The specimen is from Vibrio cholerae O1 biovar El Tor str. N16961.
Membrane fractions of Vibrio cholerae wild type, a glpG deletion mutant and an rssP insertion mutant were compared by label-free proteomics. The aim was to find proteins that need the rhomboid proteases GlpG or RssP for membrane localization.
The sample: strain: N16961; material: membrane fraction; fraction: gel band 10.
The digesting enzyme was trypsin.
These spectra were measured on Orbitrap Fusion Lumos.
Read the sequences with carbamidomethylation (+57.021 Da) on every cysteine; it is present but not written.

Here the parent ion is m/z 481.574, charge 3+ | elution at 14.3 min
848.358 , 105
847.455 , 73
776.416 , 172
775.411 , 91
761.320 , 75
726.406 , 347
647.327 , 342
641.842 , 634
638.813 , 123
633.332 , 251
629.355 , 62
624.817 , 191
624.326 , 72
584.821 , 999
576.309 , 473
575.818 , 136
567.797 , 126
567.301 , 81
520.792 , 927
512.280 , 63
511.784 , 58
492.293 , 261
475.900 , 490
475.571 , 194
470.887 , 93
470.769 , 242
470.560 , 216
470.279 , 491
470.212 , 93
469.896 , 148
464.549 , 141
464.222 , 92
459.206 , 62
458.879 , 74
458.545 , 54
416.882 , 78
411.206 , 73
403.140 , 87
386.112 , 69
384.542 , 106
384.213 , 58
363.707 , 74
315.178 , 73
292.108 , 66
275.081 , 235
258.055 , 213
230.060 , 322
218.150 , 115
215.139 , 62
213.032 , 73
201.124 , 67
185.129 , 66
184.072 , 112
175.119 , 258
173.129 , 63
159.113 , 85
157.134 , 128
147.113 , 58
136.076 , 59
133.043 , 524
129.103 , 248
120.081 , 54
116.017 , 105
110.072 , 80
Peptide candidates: {"CNQTGRPHGFLR": "confident"}
Mods: only the fixed ones | Chemical formula: C60H95N23O17S | Monoisotopic mass: 1441.6997 Da | Intensity explained: 56% | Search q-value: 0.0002 | From protein: Small ribosomal subunit protein uS14 (rpsN, Q9KNZ7) | Residues: 64-75 | Neutral mass: 1441.700 Da
Peak assignments:
m/z 175.119: y(1) +R
m/z 492.293: y(4) +GFL
m/z 629.355: y(5) +H
m/z 315.178: y(5)^2
m/z 726.406: y(6) +P
m/z 363.707: y(6)^2
m/z 520.792: y(9)^2 +TGR
m/z 584.821: y(10)^2 +Q
m/z 641.842: y(11)^2 +N
m/z 275.081: b(2) +CN
m/z 403.140: b(3) +Q
m/z 511.784: y(9)-H2O^2
m/z 512.280: y(9)-NH3^2
m/z 575.818: y(10)-H2O^2
m/z 576.309: y(10)-NH3^2
m/z 633.332: y(11)-NH3^2
m/z 258.055: b(2)-NH3
m/z 386.112: b(3)-NH3
m/z 133.043: a(1)
m/z 475.571: precursor-H2O^3
m/z 475.900: precursor-NH3^3
m/z 110.072: immonium H
m/z 120.081: immonium F